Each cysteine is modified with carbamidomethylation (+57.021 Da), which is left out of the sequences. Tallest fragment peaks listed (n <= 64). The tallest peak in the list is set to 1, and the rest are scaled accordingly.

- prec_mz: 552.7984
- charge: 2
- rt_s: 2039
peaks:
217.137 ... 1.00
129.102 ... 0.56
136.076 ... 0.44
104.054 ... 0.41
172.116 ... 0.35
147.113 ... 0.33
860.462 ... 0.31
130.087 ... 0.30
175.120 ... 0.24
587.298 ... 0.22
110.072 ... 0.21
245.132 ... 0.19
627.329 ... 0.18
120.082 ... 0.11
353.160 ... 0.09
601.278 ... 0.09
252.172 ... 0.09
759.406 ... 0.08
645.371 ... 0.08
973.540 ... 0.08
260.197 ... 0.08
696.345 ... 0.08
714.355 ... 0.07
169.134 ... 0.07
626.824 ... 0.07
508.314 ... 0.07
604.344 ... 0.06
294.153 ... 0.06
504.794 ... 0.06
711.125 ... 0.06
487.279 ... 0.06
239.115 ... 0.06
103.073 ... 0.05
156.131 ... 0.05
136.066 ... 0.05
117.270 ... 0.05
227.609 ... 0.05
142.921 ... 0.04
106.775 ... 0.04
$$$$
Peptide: MLTNHTFIK
Assignment confidence: 0.99
PTMs: none
Elemental formula: C50H81N13O13S
Calculated monoisotopic mass: 1103.5798 Da
Cleavages seen: 7 of 8
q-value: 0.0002
Protein match: Dual specificity mitogen-activated protein kinase kinase 2 (MAP2K2, P36507)
Organism: Homo sapiens
Measured neutral mass: 1103.582 Da
Order not fixed by the main ion series: T6-F7
What each peak is: 217.137 is a2 | 129.102 is y1-18 | 104.054 is immonium M | 147.113 is y1 | 860.462 is y7 | 130.087 is y1-17 | 110.072 is immonium H | 245.132 is b2 | 120.082 is immonium F | 353.160 is internal TNH | 759.406 is y6 | 645.371 is y5 | 973.540 is y8 | 260.197 is y2 | 508.314 is y4 | 487.279 is y8(2+) | 239.115 is internal HT

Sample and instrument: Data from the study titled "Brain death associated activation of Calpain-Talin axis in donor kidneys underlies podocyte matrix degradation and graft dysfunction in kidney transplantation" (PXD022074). The sample was obtained from Homo sapiens. Recorded for this sample: run type: fraction series; material: kidney cortex biopsy, pooled; fraction: gel slice 15. The protein sample was treated with trypsin for digestion. Instrument: Q Exactive HF.